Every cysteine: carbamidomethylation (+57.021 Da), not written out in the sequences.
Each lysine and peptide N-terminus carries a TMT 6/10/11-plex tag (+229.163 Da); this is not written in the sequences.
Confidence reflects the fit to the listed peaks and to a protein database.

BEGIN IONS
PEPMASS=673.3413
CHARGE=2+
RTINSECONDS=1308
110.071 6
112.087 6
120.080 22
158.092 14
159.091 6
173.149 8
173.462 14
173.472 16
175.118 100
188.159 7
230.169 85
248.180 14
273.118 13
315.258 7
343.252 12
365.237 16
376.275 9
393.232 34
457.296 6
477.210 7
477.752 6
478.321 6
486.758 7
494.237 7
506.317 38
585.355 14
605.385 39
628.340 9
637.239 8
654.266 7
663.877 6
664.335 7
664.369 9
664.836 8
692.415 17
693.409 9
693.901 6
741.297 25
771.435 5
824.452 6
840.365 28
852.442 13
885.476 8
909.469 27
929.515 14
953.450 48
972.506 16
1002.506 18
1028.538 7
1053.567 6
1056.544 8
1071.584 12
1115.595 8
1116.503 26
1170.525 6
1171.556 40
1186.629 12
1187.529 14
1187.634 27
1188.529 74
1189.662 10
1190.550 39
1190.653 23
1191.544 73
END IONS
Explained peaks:
112.087 → imm. R-NH3
120.080 → imm. F
158.092 → y1-NH3
175.118 → y1
230.169 → cleaved tag
273.118 → y2-NH3
365.237 → a1
393.232 → b1
477.210 → y4-NH3
478.321 → a2
494.237 → y4
506.317 → b2
605.385 → b3
637.239 → y5-NH3
654.266 → y5
664.335 → precursor-H2O++
664.836 → precursor-H2O++ M+1
692.415 → b4
741.297 → y6
824.452 → a5
840.365 → y7
852.442 → b5
909.469 → b6
953.450 → y8
1028.538 → a7
1056.544 → b7
1171.556 → b8
Best match: YLVSCGFDR - confident
Molecular formula: C57[13C]4H93N14[15N]O17S
Matched intensity: 53%
Bond coverage: 8 of 8
Species: Chaetomium thermophilum

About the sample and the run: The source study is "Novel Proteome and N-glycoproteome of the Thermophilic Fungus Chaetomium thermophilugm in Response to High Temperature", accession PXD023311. The biological material was derived from Thermochaetoides thermophila. Experimental condition: strain: CGMCC 3.17990; material: mycelium; medium: CCM medium; time: 3 days growth; temperature: 30, 50 and 55 °C mixed in one TMT set; fraction: 13. Peptides were generated by digestion with trypsin. The spectra come from Q Exactive Plus, and fragmentation was by HCD.